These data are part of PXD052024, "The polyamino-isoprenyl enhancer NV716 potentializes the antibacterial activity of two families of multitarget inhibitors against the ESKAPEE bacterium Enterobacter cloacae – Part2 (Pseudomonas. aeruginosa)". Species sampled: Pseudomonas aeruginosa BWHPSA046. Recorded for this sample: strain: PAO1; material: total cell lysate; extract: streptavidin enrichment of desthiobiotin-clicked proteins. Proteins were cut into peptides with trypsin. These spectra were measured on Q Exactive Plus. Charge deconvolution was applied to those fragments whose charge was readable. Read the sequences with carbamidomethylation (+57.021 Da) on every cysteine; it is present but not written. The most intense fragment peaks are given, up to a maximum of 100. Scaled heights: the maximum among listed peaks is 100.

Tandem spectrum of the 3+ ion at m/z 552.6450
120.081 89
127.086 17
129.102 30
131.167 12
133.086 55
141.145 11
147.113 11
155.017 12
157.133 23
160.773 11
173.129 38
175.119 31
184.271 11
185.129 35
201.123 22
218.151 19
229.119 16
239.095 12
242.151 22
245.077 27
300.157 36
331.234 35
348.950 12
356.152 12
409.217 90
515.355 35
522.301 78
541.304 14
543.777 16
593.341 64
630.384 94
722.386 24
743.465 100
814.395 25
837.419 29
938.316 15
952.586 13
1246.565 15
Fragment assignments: 147.113: y1 +K; 218.151: y2 +A; 331.234: y3 +I; 515.355: y5 +AI; 630.384: y6 +D; 743.465: y7 +L; 185.129: b2 +IA; 300.157: b3 +D; 541.304: b5 +QI; 814.395: b8 +SDA; 129.102: y1-H2O; 201.123: y2-NH3; 157.133: a2
Call: IADQISDAVLDAIIAK, 99%
Mods: none; Formula: C73H126N18O25; Theoretical neutral mass: 1654.9142 Da; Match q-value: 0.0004; Precursor neutral mass: 1654.913 Da